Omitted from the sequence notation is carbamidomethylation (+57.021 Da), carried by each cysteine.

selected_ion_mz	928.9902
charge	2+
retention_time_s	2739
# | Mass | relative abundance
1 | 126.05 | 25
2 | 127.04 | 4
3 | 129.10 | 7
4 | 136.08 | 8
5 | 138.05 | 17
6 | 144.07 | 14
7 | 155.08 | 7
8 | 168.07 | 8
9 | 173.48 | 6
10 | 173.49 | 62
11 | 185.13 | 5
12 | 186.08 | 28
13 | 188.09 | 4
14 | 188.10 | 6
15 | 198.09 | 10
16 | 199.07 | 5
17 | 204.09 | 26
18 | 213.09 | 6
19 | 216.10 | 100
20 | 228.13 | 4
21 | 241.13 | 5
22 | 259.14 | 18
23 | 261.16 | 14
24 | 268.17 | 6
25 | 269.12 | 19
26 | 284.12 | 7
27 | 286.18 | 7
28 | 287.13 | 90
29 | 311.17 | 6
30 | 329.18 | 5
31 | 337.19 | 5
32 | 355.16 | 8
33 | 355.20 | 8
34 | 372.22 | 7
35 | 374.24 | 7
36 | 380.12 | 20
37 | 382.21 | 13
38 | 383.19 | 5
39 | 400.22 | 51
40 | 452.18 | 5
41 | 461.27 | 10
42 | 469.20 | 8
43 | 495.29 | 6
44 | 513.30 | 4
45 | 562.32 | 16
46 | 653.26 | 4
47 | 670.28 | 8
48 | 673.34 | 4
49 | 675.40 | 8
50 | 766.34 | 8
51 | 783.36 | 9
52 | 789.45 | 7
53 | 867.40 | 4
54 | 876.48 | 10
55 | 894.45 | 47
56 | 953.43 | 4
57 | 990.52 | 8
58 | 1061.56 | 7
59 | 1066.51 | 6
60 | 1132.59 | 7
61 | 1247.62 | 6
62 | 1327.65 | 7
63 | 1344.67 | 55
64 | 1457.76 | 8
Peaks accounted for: 129.10 = y(1)-H2O, 185.13 = internal-AL, 188.10 = a(2), 198.09 = b(2)-H2O, 199.07 = b(2)-NH3, 213.09 = internal-PD, 216.10 = b(2), 228.13 = internal-NI, 259.14 = a(3), 261.16 = y(3), 268.17 = internal-TAL-H2O, 269.12 = b(3)-H2O, 284.12 = internal-PDA, 286.18 = internal-TAL, 287.13 = b(3), 311.17 = internal-NIT-H2O, 329.18 = internal-NIT, 355.16 = internal-PDAA, 372.22 = a(4), 374.24 = y(4), 382.21 = b(4)-H2O, 383.19 = b(4)-NH3, 400.22 = b(4), 461.27 = y(5), 469.20 = internal-PDAAN, 495.29 = b(5)-H2O, 513.30 = b(5), 562.32 = y(6), 675.40 = y(7), 789.45 = y(8), 876.48 = y(9), 990.52 = y(10), 1061.56 = y(11), 1132.59 = y(12), 1247.62 = y(13), 1327.65 = y(14)-NH3, 1344.67 = y(14), 1457.76 = y(15)
Proposed peptide: NTALLPDAANSNITSIGGK
Conf.: confident, 99%
Modified residues: none | Calculated mass: 1855.9640 Da | Precursor error: +1.0 ppm | Intensity explained: 62% | Observed mass: 1855.966 Da

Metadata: The digestion used trypsin. How were the spectra acquired? On Orbitrap Fusion, using HCD.